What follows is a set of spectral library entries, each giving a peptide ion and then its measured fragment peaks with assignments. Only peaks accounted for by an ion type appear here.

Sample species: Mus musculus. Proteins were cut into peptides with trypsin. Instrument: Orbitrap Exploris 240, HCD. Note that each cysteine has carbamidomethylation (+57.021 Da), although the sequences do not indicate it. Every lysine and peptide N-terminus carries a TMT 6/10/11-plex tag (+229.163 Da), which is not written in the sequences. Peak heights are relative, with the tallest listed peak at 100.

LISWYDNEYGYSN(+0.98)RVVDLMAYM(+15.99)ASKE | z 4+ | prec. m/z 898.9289
136.074  100 <Y immonium>
159.089  7 <W immonium>
191.082  5 <M(+15.99)A-CO internal>
219.076  5 <M(+15.99)A internal>
230.167  39 <tag ion>
244.089  4 <NE internal>
279.093  5 <YD internal>
311.101  6 <YM(+15.99) internal>
315.254  9 <a1>
343.249  21 <b1>
382.138  4 <AYM(+15.99) internal>
393.135  4 <YDN internal>
427.280  4 <SK-H2O internal>
428.337  4 <a2>
445.290  6 <SK internal>
456.331  22 <b2>
470.265  4 <N(+0.98)RVV internal>
505.310  22 <y2>
516.325  7 <ASK internal>
543.362  21 <b3>
574.332  4 <y3-H2O>
592.341  53 <y3>
645.364  6 <y4-H2O>
663.377  65 <y4>
701.445  8 <a4>
711.427  7 <b4-H2O>
729.438  22 <b4>
746.412  28 <y5-CH4SO>
810.409  17 <y5>
892.500  12 <b5>
909.473  14 <y6-CH4SO>
973.469  6 <y6>
980.509  8 <y7-CH4SO>
996.453  5 <b14²⁺>
1007.523  31 <b6>
1044.508  5 <y7>
1045.986  4 <b15²⁺>
1095.525  4 <b16²⁺>
1121.567  7 <b7>
1144.037  4 <b17-H2O²⁺>
1144.523  10 <b17-NH3²⁺>
1153.033  76 <b17²⁺>
1209.573  28 <b18²⁺>
1250.606  13 <b8>
1275.093  17 <b19²⁺>
1310.617  13 <b20²⁺>
Confidence: good, 90%